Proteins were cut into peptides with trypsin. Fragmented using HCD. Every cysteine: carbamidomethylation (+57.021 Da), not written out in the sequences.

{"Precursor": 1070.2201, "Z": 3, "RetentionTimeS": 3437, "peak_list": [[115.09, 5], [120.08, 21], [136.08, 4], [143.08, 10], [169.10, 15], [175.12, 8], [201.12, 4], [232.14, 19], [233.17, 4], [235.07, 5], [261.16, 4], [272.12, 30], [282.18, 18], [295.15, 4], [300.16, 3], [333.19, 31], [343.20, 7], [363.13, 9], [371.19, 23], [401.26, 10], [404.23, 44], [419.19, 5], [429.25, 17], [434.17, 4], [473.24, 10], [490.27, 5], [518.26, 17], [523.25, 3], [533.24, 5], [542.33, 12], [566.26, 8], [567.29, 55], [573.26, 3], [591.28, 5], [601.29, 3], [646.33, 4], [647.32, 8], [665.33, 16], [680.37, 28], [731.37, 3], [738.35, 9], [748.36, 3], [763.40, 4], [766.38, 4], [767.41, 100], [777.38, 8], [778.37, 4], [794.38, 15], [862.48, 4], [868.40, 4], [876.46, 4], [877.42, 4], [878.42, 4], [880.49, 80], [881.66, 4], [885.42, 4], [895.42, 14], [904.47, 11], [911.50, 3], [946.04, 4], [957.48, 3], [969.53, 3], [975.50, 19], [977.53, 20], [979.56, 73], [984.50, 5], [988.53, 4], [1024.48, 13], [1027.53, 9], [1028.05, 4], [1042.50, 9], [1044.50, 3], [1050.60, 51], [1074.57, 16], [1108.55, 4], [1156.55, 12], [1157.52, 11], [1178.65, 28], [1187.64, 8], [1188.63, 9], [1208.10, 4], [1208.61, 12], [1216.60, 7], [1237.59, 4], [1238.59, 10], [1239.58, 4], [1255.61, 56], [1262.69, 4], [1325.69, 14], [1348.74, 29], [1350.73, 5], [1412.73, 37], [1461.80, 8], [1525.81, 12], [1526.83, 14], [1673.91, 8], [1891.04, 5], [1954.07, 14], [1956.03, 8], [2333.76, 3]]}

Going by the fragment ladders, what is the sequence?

The precursor sits at m/z 1070.2201 with charge 3+, so the neutral mass is 3207.638 Da.

y ions: C-terminus first, starting mass water plus a proton (19.018):
y1 175.12: +156.10 = R
y2 232.14: +57.02 = G
y3 333.19: +101.05 = T
y4 404.23: +71.04 = A
y5 567.29: +163.06 = Y
y6 680.37: +113.08 = L/I
y7 767.41: +87.04 = S
y8 880.49: +113.08 = L/I
y9 979.56: +99.07 = V
y10 1050.60: +71.04 = A
y11 1178.65: +128.05 = Q
y12 1325.69: +147.04 = M(+15.99)
y13 1412.73: +87.04 = S
y14 1525.81: +113.08 = L/I
y ion 1954.07: +428.26 = an unresolved gap
From the final y ion to the whole peptide (MH+): 1254.58 = an unresolved gap

The b ladder begins at 1.007 (a proton) and is read from the N-terminus:
b2 143.08: +142.07 = maybe A + A
b3 272.12: +129.04 = E
b4 371.19: +99.07 = V
b5 518.26: +147.07 = F
b6 665.33: +147.07 = F
b7 794.38: +129.05 = E
b8 895.42: +101.04 = T
b9 1042.50: +147.08 = F
b10 1156.55: +114.05 = N
b11 1255.61: +99.06 = V

What the steps support is (142.07 Da)EVFFETFNV(428.26 Da)LSM[+15.9949]QAVLSLYATGR; they leave the rest open. Read L as L or I.

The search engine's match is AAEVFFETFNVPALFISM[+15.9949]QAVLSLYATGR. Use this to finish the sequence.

142.07 Da is AA, whose residues add up to 142.074.
428.26 Da is PALF, whose residues add up to 428.242.
Calculated mass 3207.631 Da; observed 3207.638 Da.

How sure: very high
Explained peaks: [(115.09, "a2"), (120.08, "imm(F)"), (136.08, "imm(Y)"), (143.08, "b2"), (169.10, "PA internal"), (175.12, "y1"), (201.12, "IS internal"), (232.14, "y2"), (233.17, "LF-CO internal"), (235.07, "SM[+15.9949] internal"), (261.16, "LF internal"), (272.12, "b3"), (282.18, "PAL internal"), (295.15, "FF internal"), (300.16, "AEV internal"), (333.19, "y3"), (343.20, "a4"), (363.13, "SM[+15.9949]Q internal"), (371.19, "b4"), (404.23, "y4"), (429.25, "PALF internal"), (434.17, "SM[+15.9949]QA internal"), (490.27, "a5"), (518.26, "b5"), (542.33, "PALFI internal"), (567.29, "y5"), (647.32, "b6-H2O"), (665.33, "b6"), (680.37, "y6"), (763.40, "y14^2"), (766.38, "a7"), (767.41, "y7"), (794.38, "b7"), (862.48, "y8-H2O"), (877.42, "b8-H2O"), (878.42, "b8-H2O 13C"), (880.49, "y8"), (895.42, "b8"), (977.53, "y18^2"), (979.56, "y9"), (1024.48, "b9-H2O"), (1042.50, "b9"), (1050.60, "y10"), (1156.55, "b10"), (1178.65, "y11"), (1237.59, "b11-H2O"), (1255.61, "b11"), (1325.69, "y12"), (1412.73, "y13"), (1525.81, "y14"), (1954.07, "y18")]